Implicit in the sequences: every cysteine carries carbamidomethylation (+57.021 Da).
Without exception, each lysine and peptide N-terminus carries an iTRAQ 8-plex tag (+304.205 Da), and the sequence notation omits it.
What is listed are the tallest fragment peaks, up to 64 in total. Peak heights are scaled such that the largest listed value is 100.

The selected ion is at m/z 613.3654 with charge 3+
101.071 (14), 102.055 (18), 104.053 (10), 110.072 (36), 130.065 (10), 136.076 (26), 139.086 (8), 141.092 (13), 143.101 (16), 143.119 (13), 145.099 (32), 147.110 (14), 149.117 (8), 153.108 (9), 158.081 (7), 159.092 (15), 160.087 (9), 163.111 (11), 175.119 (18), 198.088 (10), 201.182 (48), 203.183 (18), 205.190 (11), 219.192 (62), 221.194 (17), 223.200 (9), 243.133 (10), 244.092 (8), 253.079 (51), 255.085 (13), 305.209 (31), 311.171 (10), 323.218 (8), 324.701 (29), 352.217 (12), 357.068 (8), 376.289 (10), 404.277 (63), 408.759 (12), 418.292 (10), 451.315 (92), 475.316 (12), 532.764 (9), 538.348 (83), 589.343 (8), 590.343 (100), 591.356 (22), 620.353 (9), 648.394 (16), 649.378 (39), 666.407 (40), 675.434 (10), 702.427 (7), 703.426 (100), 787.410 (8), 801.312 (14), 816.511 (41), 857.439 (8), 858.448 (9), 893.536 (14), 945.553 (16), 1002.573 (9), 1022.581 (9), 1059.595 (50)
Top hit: VADIIEGGIQSK 0.99
Modified residues: only the fixed ones
Molecular formula: C67[13C]14H140N20[15N]2O25
Monoisotopic mass: 1837.0770 Da
Precursor mass error: -1.4 ppm
Backbone bonds with an ion: 11 of 11
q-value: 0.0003
Protein match: Putative NFATC2-interacting protein-like (C7M84_020212, A0A3R7SHY3)
Residues: 326-337
Organism: Penaeus vannamei
Neutral mass: 1837.074 Da
Order not fixed by the main ion series: none
Peak annotations:
101.071  Imm-Q
102.055  Imm-E
243.133  internal IE
244.092  internal EGG
305.209  intact tag
324.701  y3-H2O^2
376.289  a1
404.277  b1
451.315  y1
475.316  b2
538.348  y2
590.343  b3
648.394  y3-H2O
649.378  y3-NH3
666.407  y3
675.434  a4
703.426  b4
816.511  b5
893.536  y6
945.553  b6
1002.573  b7
1022.581  y7
1059.595  b8

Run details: Material from Penaeus vannamei was analysed. Sample details: material: hepatopancreas; treatment: white spot syndrome virus infection; time: 12 h post infection. Proteolytic enzyme: trypsin. Measured on Q Exactive HF.